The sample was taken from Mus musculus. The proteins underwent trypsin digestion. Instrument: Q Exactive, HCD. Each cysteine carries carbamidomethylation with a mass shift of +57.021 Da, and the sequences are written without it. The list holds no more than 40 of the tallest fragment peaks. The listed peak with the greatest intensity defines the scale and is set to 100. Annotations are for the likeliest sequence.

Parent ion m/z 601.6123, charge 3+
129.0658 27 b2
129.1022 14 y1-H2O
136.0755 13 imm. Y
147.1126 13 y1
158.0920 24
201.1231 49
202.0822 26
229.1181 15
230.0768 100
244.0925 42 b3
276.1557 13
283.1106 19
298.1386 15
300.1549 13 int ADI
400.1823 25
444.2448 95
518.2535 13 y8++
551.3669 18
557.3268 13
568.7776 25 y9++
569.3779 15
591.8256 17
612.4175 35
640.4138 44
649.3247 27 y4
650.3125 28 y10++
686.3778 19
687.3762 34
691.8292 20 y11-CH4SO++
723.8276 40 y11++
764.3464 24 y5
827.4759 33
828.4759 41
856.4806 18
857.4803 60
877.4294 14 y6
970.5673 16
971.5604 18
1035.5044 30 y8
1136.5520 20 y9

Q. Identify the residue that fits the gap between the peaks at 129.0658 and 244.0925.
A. The gap comes to 115.0267. The residue that fits is aspartate (D), residue mass 115.0269.

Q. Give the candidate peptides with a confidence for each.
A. GADIM[Oxidation]YTGTLDCWRK
Assignment confidence: 0.99
Alternatives: none found

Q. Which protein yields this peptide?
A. ADP/ATP translocase 1 (Slc25a4, P48962), residues 246 to 260.

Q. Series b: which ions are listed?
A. b2 and b3.

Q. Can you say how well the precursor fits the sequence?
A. The deviation from the calculated m/z of 601.6115 is +1.3 ppm.